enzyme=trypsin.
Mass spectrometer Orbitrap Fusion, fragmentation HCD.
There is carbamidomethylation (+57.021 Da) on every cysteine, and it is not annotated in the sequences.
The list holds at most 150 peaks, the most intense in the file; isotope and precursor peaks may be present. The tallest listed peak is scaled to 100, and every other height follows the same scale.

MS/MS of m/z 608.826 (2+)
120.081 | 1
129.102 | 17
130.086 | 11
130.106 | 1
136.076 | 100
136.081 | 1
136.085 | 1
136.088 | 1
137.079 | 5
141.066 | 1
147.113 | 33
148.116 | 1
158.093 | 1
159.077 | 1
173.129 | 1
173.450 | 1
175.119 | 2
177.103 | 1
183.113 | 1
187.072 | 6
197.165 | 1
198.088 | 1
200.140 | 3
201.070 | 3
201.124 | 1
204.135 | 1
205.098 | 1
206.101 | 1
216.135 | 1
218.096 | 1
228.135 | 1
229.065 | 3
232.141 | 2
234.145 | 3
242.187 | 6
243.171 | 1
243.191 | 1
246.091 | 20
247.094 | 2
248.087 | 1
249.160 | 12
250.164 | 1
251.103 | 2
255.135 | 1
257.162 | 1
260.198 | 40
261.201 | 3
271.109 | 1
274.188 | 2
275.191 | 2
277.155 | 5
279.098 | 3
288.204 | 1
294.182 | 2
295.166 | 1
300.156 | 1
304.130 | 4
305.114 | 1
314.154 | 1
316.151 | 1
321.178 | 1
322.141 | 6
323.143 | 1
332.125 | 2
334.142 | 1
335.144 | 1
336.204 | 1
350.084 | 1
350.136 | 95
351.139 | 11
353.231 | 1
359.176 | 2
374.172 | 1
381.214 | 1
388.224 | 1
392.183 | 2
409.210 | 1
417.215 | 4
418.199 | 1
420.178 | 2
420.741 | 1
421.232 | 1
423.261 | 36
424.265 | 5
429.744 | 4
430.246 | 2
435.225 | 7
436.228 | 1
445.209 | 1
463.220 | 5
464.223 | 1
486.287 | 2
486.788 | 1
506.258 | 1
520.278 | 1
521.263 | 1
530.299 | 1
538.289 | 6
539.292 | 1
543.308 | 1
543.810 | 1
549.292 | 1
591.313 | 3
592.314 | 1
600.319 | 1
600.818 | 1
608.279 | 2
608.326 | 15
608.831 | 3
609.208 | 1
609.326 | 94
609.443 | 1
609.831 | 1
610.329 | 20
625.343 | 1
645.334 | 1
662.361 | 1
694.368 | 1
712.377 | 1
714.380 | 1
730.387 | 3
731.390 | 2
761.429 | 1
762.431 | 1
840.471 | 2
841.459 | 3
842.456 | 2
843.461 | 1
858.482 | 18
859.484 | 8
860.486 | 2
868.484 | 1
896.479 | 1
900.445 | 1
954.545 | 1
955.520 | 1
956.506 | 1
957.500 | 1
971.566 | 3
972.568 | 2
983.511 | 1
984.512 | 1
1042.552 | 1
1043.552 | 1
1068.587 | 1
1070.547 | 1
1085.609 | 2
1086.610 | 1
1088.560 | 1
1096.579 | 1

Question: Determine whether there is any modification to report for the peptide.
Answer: Negative.

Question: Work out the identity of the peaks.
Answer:
147.11	y1+
234.15	y2+
321.18	y3+
506.26	y5+
662.36	y6+
761.43	y7+
381.21	y7++
858.48	y8+
429.74	y8++
971.57	y9+
486.29	y9++
1085.61	y10+
543.31	y10++
246.09	b2+
359.18	b3+
896.48	b8+
983.51	b9+
1070.55	b10+
129.10	y1-H2O+
130.09	y1-NH3+
216.14	y2-H2O+
645.33	y6-NH3+
840.47	y8-H2O+
841.46	y8-NH3+
420.74	y8-H2O++
421.23	y8-NH3++
954.55	y9-NH3+
1068.59	y10-NH3+
229.07	b2-NH3+
694.37	b6-NH3+
218.10	a2+
868.48	a8+
955.52	a9+
1042.55	a10+
600.32	prec-NH3++
608.83	prec++
353.23	internal PVR
625.34	internal PVRGQS
130.11	y1-H2O+ 13C
148.12	y1+ 13C
247.09	b2+ 13C
430.25	y8++ 13C
486.79	y9++ 13C
543.81	y10++ 13C
600.82	prec-NH3++ 13C
762.43	y7+ 13C
842.46	y8-NH3+ 13C
843.46	y8-NH3+ 13C2
859.48	y8+ 13C
860.49	y8+ 13C2
972.57	y9+ 13C
984.51	b9+ 13C
1043.55	a10+ 13C
1086.61	y10+ 13C

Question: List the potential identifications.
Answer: MNLPVRGQSSK
Estimated confidence: almost certain, 99%

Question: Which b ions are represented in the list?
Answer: b2, b3, b8, b9 and b10.

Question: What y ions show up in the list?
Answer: y1, y2, y3, y5, y6, y7, y8, y9 and y10.